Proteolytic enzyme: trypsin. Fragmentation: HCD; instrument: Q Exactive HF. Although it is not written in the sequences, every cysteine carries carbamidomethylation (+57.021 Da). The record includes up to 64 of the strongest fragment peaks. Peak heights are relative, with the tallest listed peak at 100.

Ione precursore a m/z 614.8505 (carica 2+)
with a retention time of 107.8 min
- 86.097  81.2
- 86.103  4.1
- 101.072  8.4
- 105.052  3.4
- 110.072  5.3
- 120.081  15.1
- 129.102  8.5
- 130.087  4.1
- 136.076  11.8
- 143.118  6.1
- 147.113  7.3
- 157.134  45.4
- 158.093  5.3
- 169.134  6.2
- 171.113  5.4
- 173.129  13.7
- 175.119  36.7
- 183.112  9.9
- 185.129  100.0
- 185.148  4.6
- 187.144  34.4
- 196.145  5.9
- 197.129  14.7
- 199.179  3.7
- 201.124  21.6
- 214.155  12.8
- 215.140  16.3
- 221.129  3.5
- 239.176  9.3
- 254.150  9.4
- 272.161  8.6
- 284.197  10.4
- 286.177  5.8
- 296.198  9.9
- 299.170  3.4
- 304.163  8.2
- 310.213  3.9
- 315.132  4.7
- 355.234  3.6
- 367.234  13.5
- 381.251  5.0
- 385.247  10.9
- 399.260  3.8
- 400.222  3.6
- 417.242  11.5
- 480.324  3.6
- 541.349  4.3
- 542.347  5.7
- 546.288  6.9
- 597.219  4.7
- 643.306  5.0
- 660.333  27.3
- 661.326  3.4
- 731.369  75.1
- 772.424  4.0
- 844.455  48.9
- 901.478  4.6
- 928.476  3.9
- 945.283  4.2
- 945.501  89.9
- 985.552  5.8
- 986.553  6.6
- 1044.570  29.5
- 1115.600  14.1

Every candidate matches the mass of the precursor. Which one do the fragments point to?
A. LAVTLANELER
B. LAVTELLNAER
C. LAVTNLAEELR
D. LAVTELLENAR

A fits best.

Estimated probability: 99%
Explained peaks: 86.10 = L/I immonium; 143.12 = int AV-CO; 157.13 = a2; 158.09 = y1-NH3; 171.11 = int AV; 173.13 = int VT-CO; 175.12 = y1; 183.11 = int VT-H2O; 185.13 = b2; 187.14 = int TL-CO; 197.13 = int TL-H2O; 201.12 = int VT; 215.14 = int TL; 254.15 = int AVT-H2O; 272.16 = int AVT; 284.20 = b3; 286.18 = int TLA; 299.17 = int LAN; 304.16 = y2; 315.13 = int ANE; 367.23 = b4-H2O; 385.25 = b4; 400.22 = y3-NH3; 417.24 = y3; 480.32 = b5-H2O; 546.29 = y4; 643.31 = y5-NH3; 660.33 = y5; 731.37 = y6; 844.46 = y7; 928.48 = y8-NH3; 945.50 = y8; 1044.57 = y9; 1115.60 = y10